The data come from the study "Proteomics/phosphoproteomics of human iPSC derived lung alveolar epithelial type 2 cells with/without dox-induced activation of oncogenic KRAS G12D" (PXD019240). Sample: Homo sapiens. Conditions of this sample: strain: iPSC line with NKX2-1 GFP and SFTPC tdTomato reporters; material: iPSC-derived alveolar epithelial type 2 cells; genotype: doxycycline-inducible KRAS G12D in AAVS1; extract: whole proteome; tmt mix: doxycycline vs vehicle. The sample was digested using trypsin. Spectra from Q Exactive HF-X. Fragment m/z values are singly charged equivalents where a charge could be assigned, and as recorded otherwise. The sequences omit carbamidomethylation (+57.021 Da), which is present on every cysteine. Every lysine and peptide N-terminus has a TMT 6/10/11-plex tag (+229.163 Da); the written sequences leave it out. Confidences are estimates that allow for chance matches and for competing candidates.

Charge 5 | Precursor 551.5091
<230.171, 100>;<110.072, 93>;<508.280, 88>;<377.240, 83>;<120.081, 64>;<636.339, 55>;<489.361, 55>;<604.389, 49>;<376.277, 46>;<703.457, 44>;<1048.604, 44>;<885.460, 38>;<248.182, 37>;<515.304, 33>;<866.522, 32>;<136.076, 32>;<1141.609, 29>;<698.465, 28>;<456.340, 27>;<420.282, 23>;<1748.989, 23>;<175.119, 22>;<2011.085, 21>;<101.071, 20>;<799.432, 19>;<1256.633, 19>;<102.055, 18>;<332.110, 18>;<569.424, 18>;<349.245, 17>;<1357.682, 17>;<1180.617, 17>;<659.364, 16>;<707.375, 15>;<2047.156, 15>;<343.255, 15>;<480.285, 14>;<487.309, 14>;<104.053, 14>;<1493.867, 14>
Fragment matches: 101.071 imm. Q, 102.055 imm. E, 104.053 imm. M, 110.072 imm. H, 120.081 imm. F, 136.076 imm. Y, 230.171 tag ion, 332.110 int. SED, 349.245 a1, 376.277 y1, 377.240 b1, 480.285 a2, 487.309 int. KE, 489.361 y2, 508.280 b2, 604.389 y3, 636.339 b3, 703.457 y4, 707.375 b4, 866.522 y5, 1180.617 b16-H2O++, 2047.156 y13
Candidates, best first:
1) FMQASEDLLKEHYVDLK, 99%
PTMs: only the fixed ones
Calculated mass: 2752.5078 Da
Mass error: +0.5 ppm
Explained intensity: 67%
Bond coverage: 9 of 16
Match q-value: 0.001
Precursor neutral mass: 2752.509 Da
Order not fixed by the main ion series: S5-H12